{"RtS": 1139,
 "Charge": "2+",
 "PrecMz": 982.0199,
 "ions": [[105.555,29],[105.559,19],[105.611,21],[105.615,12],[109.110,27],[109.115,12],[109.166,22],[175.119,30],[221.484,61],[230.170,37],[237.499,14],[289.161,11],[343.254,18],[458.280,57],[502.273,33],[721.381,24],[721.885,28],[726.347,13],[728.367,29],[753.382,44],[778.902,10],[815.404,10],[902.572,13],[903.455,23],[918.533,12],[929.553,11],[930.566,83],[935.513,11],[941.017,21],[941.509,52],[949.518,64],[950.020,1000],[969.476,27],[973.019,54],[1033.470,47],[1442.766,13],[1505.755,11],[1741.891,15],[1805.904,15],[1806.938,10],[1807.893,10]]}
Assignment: (+229.16)-LDK(+229.16)DAM(+15.99)SPEVNNR
P(correct): 0.99
Modified residues: a TMT 6/10/11-plex tag on the N-terminus, a TMT 6/10/11-plex tag on K3 and oxidation on M6; Chemical formula: C76[13C]8H141N21[15N]2O28S; Precursor error: +0.3 ppm; Share of listed intensity explained: 76%; Cleavages seen: 8 of 12; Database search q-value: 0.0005; Measured neutral mass: 1962.025 Da; Residues whose order the peaks leave open: K3-D4, A5-M6, P8-E9, V10-N11
Matched peaks:
175.119 y_1
230.170 whole tag
289.161 y_2
343.254 b_1
458.280 b_2
502.273 y_4
721.381 y_11-CH4SO^2
721.885 y_11-CH4SO^2+i
728.367 y_6
753.382 y_11^2
815.404 y_7
902.572 a_4
930.566 b_4
950.020 precursor-CH4SO^2
969.476 y_9-CH4SO
973.019 precursor-H2O^2
1033.470 y_9
1505.755 y_11

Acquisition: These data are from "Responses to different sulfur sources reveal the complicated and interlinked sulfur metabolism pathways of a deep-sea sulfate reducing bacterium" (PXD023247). This sample is of Oceanidesulfovibrio marinus origin. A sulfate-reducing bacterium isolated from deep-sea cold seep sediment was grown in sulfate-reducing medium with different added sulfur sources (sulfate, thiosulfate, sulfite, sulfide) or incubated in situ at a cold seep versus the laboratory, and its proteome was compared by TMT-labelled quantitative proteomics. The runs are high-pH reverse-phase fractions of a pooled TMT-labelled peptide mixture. Digestion was done with trypsin. Instrument and fragmentation method: Q Exactive Plus, HCD.